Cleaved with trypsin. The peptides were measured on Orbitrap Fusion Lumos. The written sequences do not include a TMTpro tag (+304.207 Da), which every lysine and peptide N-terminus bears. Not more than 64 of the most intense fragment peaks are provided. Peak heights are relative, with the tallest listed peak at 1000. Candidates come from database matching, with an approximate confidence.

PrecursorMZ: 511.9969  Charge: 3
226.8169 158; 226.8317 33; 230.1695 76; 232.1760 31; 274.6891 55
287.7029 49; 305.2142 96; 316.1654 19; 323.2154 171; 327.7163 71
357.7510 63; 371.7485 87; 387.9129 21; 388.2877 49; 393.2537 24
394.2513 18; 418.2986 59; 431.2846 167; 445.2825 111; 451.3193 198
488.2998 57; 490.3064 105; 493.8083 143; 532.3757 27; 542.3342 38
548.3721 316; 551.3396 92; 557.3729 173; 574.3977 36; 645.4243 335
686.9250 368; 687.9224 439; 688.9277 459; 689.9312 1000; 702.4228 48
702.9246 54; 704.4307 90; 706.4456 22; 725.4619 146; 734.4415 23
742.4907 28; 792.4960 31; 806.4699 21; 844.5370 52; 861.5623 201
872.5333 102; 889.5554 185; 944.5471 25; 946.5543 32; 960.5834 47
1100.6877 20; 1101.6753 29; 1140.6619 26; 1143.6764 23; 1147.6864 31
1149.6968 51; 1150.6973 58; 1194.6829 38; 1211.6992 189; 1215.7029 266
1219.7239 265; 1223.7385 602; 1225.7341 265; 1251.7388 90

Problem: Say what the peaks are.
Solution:
451.32,y1
548.37,y2
274.69,y2^2
645.42,y3
323.22,y3^2
792.50,y4
960.58,y6
418.30,b1
574.40,b2
287.70,b2^2
742.49,b4
371.75,b4^2
889.56,b5
445.28,b5^2
493.81,b6^2
542.33,b7^2
557.37,b2-17
327.72,b3-17^2
725.46,b4-17
872.53,b5-17
861.56,a5
316.17,PAF internal
305.21,intact tag

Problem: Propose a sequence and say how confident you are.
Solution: LRPAFPPK (prob. 0.99)